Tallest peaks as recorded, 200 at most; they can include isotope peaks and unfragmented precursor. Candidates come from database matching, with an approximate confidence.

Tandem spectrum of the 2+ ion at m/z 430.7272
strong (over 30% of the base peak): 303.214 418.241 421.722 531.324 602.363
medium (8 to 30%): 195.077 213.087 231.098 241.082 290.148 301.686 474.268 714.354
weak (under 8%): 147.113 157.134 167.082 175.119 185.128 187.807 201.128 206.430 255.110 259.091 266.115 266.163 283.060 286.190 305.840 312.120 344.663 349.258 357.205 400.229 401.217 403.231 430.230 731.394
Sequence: EEALDRK (prob. 0.99)
Mods: none
Molecular formula: C35H61N11O14
Calculated mass: 859.4399 Da
Cleavages seen: 6 of 6
Precursor neutral mass: 859.440 Da
Matched peaks:
m/z 147.113: y1
m/z 303.214: y2
m/z 418.241: y3
m/z 531.324: y4
m/z 266.163: y4++
m/z 602.363: y5
m/z 301.686: y5++
m/z 731.394: y6
m/z 259.091: b2
m/z 714.354: b6
m/z 286.190: y2-NH3
m/z 400.229: y3-H2O
m/z 401.217: y3-NH3
m/z 357.205: y6-H2O++
m/z 241.082: b2-H2O
m/z 312.120: b3-H2O
m/z 231.098: a2
m/z 421.722: precursor-H2O++
m/z 157.134: int. AL-CO
m/z 185.128: int. AL

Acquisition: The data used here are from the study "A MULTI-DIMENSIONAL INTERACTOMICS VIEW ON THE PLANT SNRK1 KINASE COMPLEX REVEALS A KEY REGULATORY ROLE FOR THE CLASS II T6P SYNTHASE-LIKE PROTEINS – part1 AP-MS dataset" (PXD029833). Source organism: Arabidopsis thaliana. Digestion enzyme: trypsin.